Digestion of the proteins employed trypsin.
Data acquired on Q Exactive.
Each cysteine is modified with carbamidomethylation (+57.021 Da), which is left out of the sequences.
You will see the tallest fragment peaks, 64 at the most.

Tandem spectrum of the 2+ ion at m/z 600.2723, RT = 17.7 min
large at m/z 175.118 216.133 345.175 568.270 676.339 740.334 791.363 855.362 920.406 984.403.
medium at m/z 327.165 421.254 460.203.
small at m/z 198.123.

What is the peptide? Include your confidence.
SKEN[+0.9840]GM[+15.9949]DVFR (confident, 99%)

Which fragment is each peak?
920.406 y8-CH4SO; 216.133 b2; 984.403 y8; 855.362 y7; 791.363 y7-CH4SO; 676.339 y6-CH4SO; 345.175 b3; 568.270 prec-CH4SO 2+; 740.334 y6; 175.118 y1; 421.254 y3; 460.203 b4; 327.165 b3-H2O; 198.123 b2-H2O